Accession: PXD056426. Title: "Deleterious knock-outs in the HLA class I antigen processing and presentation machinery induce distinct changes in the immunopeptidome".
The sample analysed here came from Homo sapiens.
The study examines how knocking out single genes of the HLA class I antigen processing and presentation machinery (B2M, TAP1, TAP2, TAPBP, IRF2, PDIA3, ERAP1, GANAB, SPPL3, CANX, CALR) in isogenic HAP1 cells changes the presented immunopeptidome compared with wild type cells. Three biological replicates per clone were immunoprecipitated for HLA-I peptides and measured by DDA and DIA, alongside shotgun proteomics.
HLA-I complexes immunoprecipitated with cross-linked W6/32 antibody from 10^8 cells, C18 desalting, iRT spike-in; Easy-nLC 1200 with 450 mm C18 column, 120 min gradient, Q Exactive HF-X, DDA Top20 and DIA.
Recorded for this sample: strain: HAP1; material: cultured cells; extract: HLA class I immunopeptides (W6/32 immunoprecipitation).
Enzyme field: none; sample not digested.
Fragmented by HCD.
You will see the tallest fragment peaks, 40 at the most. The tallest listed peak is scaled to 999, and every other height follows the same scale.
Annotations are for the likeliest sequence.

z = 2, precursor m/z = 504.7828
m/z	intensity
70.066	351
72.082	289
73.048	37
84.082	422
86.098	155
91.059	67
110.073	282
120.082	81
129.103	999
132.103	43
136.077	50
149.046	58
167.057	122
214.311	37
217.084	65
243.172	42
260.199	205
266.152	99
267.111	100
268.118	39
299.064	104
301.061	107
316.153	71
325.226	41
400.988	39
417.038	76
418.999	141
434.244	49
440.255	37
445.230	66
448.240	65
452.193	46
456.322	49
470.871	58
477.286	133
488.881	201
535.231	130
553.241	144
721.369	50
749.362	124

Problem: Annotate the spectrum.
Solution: 132.10 is y1 +L; 260.20 is y2 +K; 456.32 is y4 +PV; 267.11 is b2 +HE; 452.19 is b4 +NA; 553.24 is b5 +T; 749.36 is b7 +PV; 243.17 is y2-NH3; 535.23 is b5-H2O; 268.12 is b5-H2O^2; 721.37 is a7; 325.23 is internal PVK; 70.07 is imm. P; 72.08 is imm. V; 84.08 is imm. K-NH3; 86.10 is imm. L/I; 110.07 is imm. H

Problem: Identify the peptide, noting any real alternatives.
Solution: HENATPVKL 99%

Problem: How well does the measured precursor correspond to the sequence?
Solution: m/z (calc) = 504.7773; error = +10.9 ppm.

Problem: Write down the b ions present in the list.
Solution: b2, b4, b5 and b7.